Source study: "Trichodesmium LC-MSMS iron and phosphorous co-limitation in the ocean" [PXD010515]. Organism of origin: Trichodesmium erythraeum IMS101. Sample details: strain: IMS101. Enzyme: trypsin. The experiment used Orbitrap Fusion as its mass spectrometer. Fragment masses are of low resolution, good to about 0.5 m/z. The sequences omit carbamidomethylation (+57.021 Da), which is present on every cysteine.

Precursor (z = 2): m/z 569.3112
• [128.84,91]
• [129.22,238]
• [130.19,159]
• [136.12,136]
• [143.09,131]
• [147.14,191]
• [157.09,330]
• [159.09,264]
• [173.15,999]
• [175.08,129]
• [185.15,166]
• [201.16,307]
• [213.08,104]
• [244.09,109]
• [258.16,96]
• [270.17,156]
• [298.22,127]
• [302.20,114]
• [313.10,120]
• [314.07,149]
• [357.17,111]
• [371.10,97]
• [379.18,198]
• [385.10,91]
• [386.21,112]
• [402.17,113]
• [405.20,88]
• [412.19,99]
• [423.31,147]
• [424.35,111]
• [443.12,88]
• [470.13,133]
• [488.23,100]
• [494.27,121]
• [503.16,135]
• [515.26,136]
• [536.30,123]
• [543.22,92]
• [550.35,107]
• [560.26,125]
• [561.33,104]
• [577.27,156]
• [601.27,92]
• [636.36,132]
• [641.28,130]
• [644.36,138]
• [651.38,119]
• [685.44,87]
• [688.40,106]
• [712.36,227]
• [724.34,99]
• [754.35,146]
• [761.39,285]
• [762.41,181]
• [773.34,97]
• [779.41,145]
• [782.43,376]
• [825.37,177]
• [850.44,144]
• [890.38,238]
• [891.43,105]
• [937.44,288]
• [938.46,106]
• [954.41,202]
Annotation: imm Y 136.12; y(1)+ 147.14; a(2)+ 173.15; b(2)+ 201.16; b(3)-H2O+ 270.17; y(3)+ 423.31; y(4)+ 536.30; parent-H2O++ 560.26; y(5)+ 651.38; y(6)-H2O+ 761.39; y(6)+ 779.41; y(7)+ 850.44; y(8)+ 937.44; y(8)+ iso1 938.46
Possible sequences:
  SLSAQDIYLK (prob. 99%)
Modifications: none; Monoisotopic mass: 1136.6077 Da; Intensity explained: 32%; Bonds covered: 7 of 9; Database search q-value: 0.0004; Protein: Ferric uptake regulator, Fur family (Tery_1953, Q113W8); Residues: 22-31; Taxon: Trichodesmium erythraeum; Precursor neutral mass: 1136.608 Da; Order not fixed by the main ion series: S1-L2, Y8-L9